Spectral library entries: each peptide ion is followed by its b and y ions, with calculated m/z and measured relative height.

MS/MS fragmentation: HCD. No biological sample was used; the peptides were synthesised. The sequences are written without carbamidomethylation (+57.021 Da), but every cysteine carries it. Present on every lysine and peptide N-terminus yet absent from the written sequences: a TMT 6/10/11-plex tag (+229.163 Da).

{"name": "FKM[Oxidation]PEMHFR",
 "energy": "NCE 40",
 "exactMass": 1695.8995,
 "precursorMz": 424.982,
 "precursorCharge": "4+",
 "peaks": [
  {"m_z": 175.119, "h": 21, "ann": "y1"},
  {"m_z": 230.127, "h": 15, "ann": "y3^2"},
  {"m_z": 295.647, "h": 3, "ann": "y4^2"},
  {"m_z": 322.187, "h": 33, "ann": "y2"},
  {"m_z": 367.752, "h": 100, "ann": "b2^2"},
  {"m_z": 377.239, "h": 9, "ann": "b1"},
  {"m_z": 408.695, "h": 2, "ann": "y6^2"},
  {"m_z": 441.270, "h": 14, "ann": "b3^2"},
  {"m_z": 459.246, "h": 29, "ann": "y3"},
  {"m_z": 554.317, "h": 2, "ann": "b5^2"},
  {"m_z": 590.287, "h": 16, "ann": "y4"},
  {"m_z": 719.329, "h": 4, "ann": "y5"},
  {"m_z": 816.382, "h": 4, "ann": "y6"}
]}

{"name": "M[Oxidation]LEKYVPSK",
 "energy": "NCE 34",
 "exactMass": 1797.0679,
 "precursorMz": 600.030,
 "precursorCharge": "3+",
 "peaks": [
  {"m_z": 280.684, "h": 6, "ann": "y3^2"},
  {"m_z": 376.276, "h": 13, "ann": "y1"},
  {"m_z": 377.206, "h": 6, "ann": "b1"},
  {"m_z": 463.308, "h": 6, "ann": "y2"},
  {"m_z": 488.799, "h": 7, "ann": "b4^2"},
  {"m_z": 490.290, "h": 2, "ann": "b2"},
  {"m_z": 560.361, "h": 100, "ann": "y3"},
  {"m_z": 570.330, "h": 25, "ann": "b5^2"},
  {"m_z": 590.379, "h": 17, "ann": "y6^2"},
  {"m_z": 619.865, "h": 36, "ann": "b6^2"},
  {"m_z": 654.900, "h": 6, "ann": "y7^2"},
  {"m_z": 659.429, "h": 8, "ann": "y4"},
  {"m_z": 668.391, "h": 1, "ann": "b7^2"},
  {"m_z": 711.442, "h": 12, "ann": "y8^2"},
  {"m_z": 822.492, "h": 16, "ann": "y5"}
]}

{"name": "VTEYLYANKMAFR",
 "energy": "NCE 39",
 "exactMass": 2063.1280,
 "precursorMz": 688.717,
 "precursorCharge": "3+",
 "peaks": [
  {"m_z": 175.119, "h": 100, "ann": "y1"},
  {"m_z": 322.187, "h": 14, "ann": "y2"},
  {"m_z": 329.239, "h": 87, "ann": "b1"},
  {"m_z": 393.224, "h": 17, "ann": "y3"},
  {"m_z": 430.286, "h": 20, "ann": "b2"},
  {"m_z": 441.265, "h": 7, "ann": "y5^2"},
  {"m_z": 498.287, "h": 4, "ann": "y6^2"},
  {"m_z": 524.265, "h": 15, "ann": "y4"},
  {"m_z": 533.805, "h": 10, "ann": "y7^2"},
  {"m_z": 559.329, "h": 79, "ann": "b3"},
  {"m_z": 615.337, "h": 14, "ann": "y8^2"},
  {"m_z": 722.392, "h": 83, "ann": "b4"},
  {"m_z": 753.410, "h": 15, "ann": "y10^2"},
  {"m_z": 770.942, "h": 20, "ann": "b9^2"},
  {"m_z": 817.932, "h": 14, "ann": "y11^2"},
  {"m_z": 835.476, "h": 61, "ann": "b5"},
  {"m_z": 836.463, "h": 45, "ann": "b10^2"},
  {"m_z": 868.456, "h": 35, "ann": "y12^2"},
  {"m_z": 871.981, "h": 17, "ann": "b11^2"},
  {"m_z": 945.515, "h": 23, "ann": "b12^2"},
  {"m_z": 995.566, "h": 13, "ann": "y6"},
  {"m_z": 998.540, "h": 13, "ann": "b6"},
  {"m_z": 1066.603, "h": 18, "ann": "y7"},
  {"m_z": 1229.666, "h": 23, "ann": "y8"},
  {"m_z": 1342.750, "h": 7, "ann": "y9"}
]}

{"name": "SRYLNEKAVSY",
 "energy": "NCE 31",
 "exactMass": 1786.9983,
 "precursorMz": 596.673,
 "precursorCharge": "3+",
 "peaks": [
  {"m_z": 182.081, "h": 58, "ann": "y1"},
  {"m_z": 237.155, "h": 33, "ann": "b2^2"},
  {"m_z": 269.113, "h": 100, "ann": "y2"},
  {"m_z": 318.687, "h": 17, "ann": "b3^2"},
  {"m_z": 375.229, "h": 8, "ann": "b4^2"},
  {"m_z": 432.250, "h": 25, "ann": "b5^2"},
  {"m_z": 496.772, "h": 50, "ann": "b6^2"},
  {"m_z": 675.401, "h": 42, "ann": "b7^2"},
  {"m_z": 710.919, "h": 83, "ann": "b8^2"},
  {"m_z": 736.409, "h": 17, "ann": "y10^2"},
  {"m_z": 760.453, "h": 75, "ann": "b9^2"},
  {"m_z": 796.477, "h": 42, "ann": "y5"},
  {"m_z": 803.969, "h": 33, "ann": "b10^2"},
  {"m_z": 925.519, "h": 17, "ann": "y6"},
  {"m_z": 992.536, "h": 17, "ann": "b6"},
  {"m_z": 1039.562, "h": 8, "ann": "y7"},
  {"m_z": 1152.646, "h": 17, "ann": "y8"},
  {"m_z": 1315.710, "h": 8, "ann": "y9"}
]}

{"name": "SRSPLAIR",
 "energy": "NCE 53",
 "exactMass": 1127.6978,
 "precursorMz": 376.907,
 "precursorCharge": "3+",
 "peaks": [
  {"m_z": 175.119, "h": 100, "ann": "y1"},
  {"m_z": 237.155, "h": 43, "ann": "b2^2"},
  {"m_z": 280.671, "h": 11, "ann": "b3^2"},
  {"m_z": 288.203, "h": 10, "ann": "y2"},
  {"m_z": 317.202, "h": 27, "ann": "b1"},
  {"m_z": 328.708, "h": 2, "ann": "y6^2"},
  {"m_z": 329.198, "h": 3, "ann": "b4^2"},
  {"m_z": 359.240, "h": 25, "ann": "y3"},
  {"m_z": 385.740, "h": 2, "ann": "b5^2"},
  {"m_z": 472.324, "h": 14, "ann": "y4"},
  {"m_z": 569.377, "h": 7, "ann": "y5"},
  {"m_z": 656.409, "h": 4, "ann": "y6"},
  {"m_z": 657.388, "h": 3, "ann": "b4"}
]}

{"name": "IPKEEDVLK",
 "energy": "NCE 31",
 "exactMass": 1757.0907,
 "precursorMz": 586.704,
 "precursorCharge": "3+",
 "peaks": [
  {"m_z": 343.254, "h": 36, "ann": "b1"},
  {"m_z": 376.276, "h": 7, "ann": "y1"},
  {"m_z": 463.807, "h": 7, "ann": "b4^2"},
  {"m_z": 489.360, "h": 7, "ann": "y2"},
  {"m_z": 528.329, "h": 9, "ann": "b5^2"},
  {"m_z": 585.842, "h": 44, "ann": "b6^2"},
  {"m_z": 588.428, "h": 20, "ann": "y3"},
  {"m_z": 635.376, "h": 7, "ann": "b7^2"},
  {"m_z": 691.918, "h": 7, "ann": "b8^2"},
  {"m_z": 703.455, "h": 4, "ann": "y4"},
  {"m_z": 708.429, "h": 100, "ann": "y8^2"},
  {"m_z": 832.498, "h": 4, "ann": "y5"}
]}

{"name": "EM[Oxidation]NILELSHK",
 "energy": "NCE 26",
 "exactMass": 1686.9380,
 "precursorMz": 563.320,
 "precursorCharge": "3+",
 "peaks": [
  {"m_z": 257.171, "h": 67, "ann": "y2^2"},
  {"m_z": 300.687, "h": 56, "ann": "y3^2"},
  {"m_z": 357.229, "h": 50, "ann": "y4^2"},
  {"m_z": 376.276, "h": 72, "ann": "y1"},
  {"m_z": 421.750, "h": 17, "ann": "y5^2"},
  {"m_z": 478.292, "h": 11, "ann": "y6^2"},
  {"m_z": 513.335, "h": 100, "ann": "y2"},
  {"m_z": 600.367, "h": 100, "ann": "y3"},
  {"m_z": 620.291, "h": 22, "ann": "b3"},
  {"m_z": 656.842, "h": 17, "ann": "b9^2"},
  {"m_z": 665.374, "h": 6, "ann": "y9^2"},
  {"m_z": 713.451, "h": 33, "ann": "y4"},
  {"m_z": 733.375, "h": 56, "ann": "b4"},
  {"m_z": 842.493, "h": 33, "ann": "y5"},
  {"m_z": 846.459, "h": 28, "ann": "b5"},
  {"m_z": 955.577, "h": 11, "ann": "y6"},
  {"m_z": 975.502, "h": 83, "ann": "b6"},
  {"m_z": 1088.586, "h": 17, "ann": "b7"},
  {"m_z": 1175.618, "h": 22, "ann": "b8"}
]}

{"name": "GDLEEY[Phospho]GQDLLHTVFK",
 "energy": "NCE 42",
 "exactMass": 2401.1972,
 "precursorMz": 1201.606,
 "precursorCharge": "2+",
 "peaks": [
  {"m_z": 287.192, "h": 15, "ann": "b1"},
  {"m_z": 376.276, "h": 56, "ann": "y1"},
  {"m_z": 402.219, "h": 100, "ann": "b2"},
  {"m_z": 515.303, "h": 24, "ann": "b3"},
  {"m_z": 523.344, "h": 50, "ann": "y2"},
  {"m_z": 622.413, "h": 25, "ann": "y3"},
  {"m_z": 644.345, "h": 43, "ann": "b4"},
  {"m_z": 723.460, "h": 31, "ann": "y4"},
  {"m_z": 773.388, "h": 38, "ann": "b5"},
  {"m_z": 860.519, "h": 28, "ann": "y5"},
  {"m_z": 973.603, "h": 7, "ann": "y6"},
  {"m_z": 1016.418, "h": 13, "ann": "b6"},
  {"m_z": 1073.439, "h": 6, "ann": "b7"},
  {"m_z": 1201.498, "h": 6, "ann": "b8"},
  {"m_z": 1316.525, "h": 34, "ann": "b9"},
  {"m_z": 1429.609, "h": 13, "ann": "b10"},
  {"m_z": 1542.693, "h": 7, "ann": "b11"}
]}

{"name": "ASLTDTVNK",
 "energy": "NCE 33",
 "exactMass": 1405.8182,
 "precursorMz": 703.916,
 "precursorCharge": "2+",
 "peaks": [
  {"m_z": 301.207, "h": 50, "ann": "b1"},
  {"m_z": 376.276, "h": 33, "ann": "y1"},
  {"m_z": 388.239, "h": 37, "ann": "b2"},
  {"m_z": 490.319, "h": 45, "ann": "y2"},
  {"m_z": 501.323, "h": 31, "ann": "b3"},
  {"m_z": 589.387, "h": 15, "ann": "y3"},
  {"m_z": 602.371, "h": 20, "ann": "b4"},
  {"m_z": 690.435, "h": 97, "ann": "y4"},
  {"m_z": 717.398, "h": 100, "ann": "b5"},
  {"m_z": 805.462, "h": 22, "ann": "y5"},
  {"m_z": 818.446, "h": 17, "ann": "b6"},
  {"m_z": 906.509, "h": 30, "ann": "y6"},
  {"m_z": 917.514, "h": 14, "ann": "b7"},
  {"m_z": 1019.593, "h": 12, "ann": "y7"},
  {"m_z": 1031.557, "h": 13, "ann": "b8"},
  {"m_z": 1106.625, "h": 25, "ann": "y8"}
]}

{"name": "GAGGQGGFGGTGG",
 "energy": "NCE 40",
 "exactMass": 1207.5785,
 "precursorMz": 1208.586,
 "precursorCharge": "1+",
 "peaks": [
  {"m_z": 133.061, "h": 3, "ann": "y2"},
  {"m_z": 234.108, "h": 3, "ann": "y3"},
  {"m_z": 287.192, "h": 100, "ann": "b1"},
  {"m_z": 358.229, "h": 72, "ann": "b2"},
  {"m_z": 415.250, "h": 62, "ann": "b3"},
  {"m_z": 472.272, "h": 67, "ann": "b4"},
  {"m_z": 495.220, "h": 1, "ann": "y6"},
  {"m_z": 600.330, "h": 51, "ann": "b5"},
  {"m_z": 657.352, "h": 36, "ann": "b6"},
  {"m_z": 714.373, "h": 34, "ann": "b7"},
  {"m_z": 861.442, "h": 8, "ann": "b8"},
  {"m_z": 918.463, "h": 8, "ann": "b9"},
  {"m_z": 975.485, "h": 4, "ann": "b10"}
]}

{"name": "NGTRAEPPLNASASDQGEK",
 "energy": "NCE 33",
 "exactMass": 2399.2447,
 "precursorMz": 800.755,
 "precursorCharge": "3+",
 "peaks": [
  {"m_z": 329.695, "h": 8, "ann": "b4^2"},
  {"m_z": 344.213, "h": 6, "ann": "b1"},
  {"m_z": 345.703, "h": 2, "ann": "y4^2"},
  {"m_z": 365.214, "h": 4, "ann": "b5^2"},
  {"m_z": 376.276, "h": 37, "ann": "y1"},
  {"m_z": 429.735, "h": 90, "ann": "b6^2"},
  {"m_z": 446.732, "h": 4, "ann": "y6^2"},
  {"m_z": 478.262, "h": 17, "ann": "b7^2"},
  {"m_z": 505.318, "h": 17, "ann": "y2"},
  {"m_z": 525.767, "h": 4, "ann": "y8^2"},
  {"m_z": 526.788, "h": 13, "ann": "b8^2"},
  {"m_z": 562.340, "h": 58, "ann": "y3"},
  {"m_z": 583.330, "h": 21, "ann": "b9^2"},
  {"m_z": 640.351, "h": 60, "ann": "b10^2"},
  {"m_z": 675.870, "h": 54, "ann": "b11^2"},
  {"m_z": 690.398, "h": 63, "ann": "y4"},
  {"m_z": 719.386, "h": 73, "ann": "b12^2"},
  {"m_z": 729.421, "h": 4, "ann": "b5"},
  {"m_z": 754.905, "h": 54, "ann": "b13^2"},
  {"m_z": 771.902, "h": 46, "ann": "y13^2"},
  {"m_z": 798.421, "h": 33, "ann": "b14^2"},
  {"m_z": 805.425, "h": 35, "ann": "y5"},
  {"m_z": 855.934, "h": 100, "ann": "b15^2"},
  {"m_z": 858.463, "h": 37, "ann": "b6"},
  {"m_z": 892.457, "h": 60, "ann": "y6"},
  {"m_z": 919.963, "h": 23, "ann": "b16^2"},
  {"m_z": 948.474, "h": 8, "ann": "b17^2"},
  {"m_z": 955.516, "h": 4, "ann": "b7"},
  {"m_z": 963.494, "h": 23, "ann": "y7"},
  {"m_z": 1012.995, "h": 13, "ann": "b18^2"},
  {"m_z": 1050.526, "h": 25, "ann": "y8"},
  {"m_z": 1121.564, "h": 19, "ann": "y9"},
  {"m_z": 1165.653, "h": 6, "ann": "b9"},
  {"m_z": 1235.607, "h": 8, "ann": "y10"},
  {"m_z": 1279.696, "h": 4, "ann": "b10"},
  {"m_z": 1542.796, "h": 10, "ann": "y13"}
]}

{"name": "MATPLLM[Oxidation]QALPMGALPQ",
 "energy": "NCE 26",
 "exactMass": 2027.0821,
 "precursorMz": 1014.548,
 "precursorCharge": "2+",
 "peaks": [
  {"m_z": 147.076, "h": 9, "ann": "y1"},
  {"m_z": 244.129, "h": 100, "ann": "y2"},
  {"m_z": 357.213, "h": 11, "ann": "y3"},
  {"m_z": 432.248, "h": 4, "ann": "b2"},
  {"m_z": 533.295, "h": 7, "ann": "b3"},
  {"m_z": 713.365, "h": 21, "ann": "y7"},
  {"m_z": 743.432, "h": 4, "ann": "b5"},
  {"m_z": 856.516, "h": 5, "ann": "b6"},
  {"m_z": 1202.647, "h": 15, "ann": "b9"},
  {"m_z": 1315.732, "h": 59, "ann": "b10"},
  {"m_z": 1671.883, "h": 6, "ann": "b14"},
  {"m_z": 1784.967, "h": 18, "ann": "b15"}
]}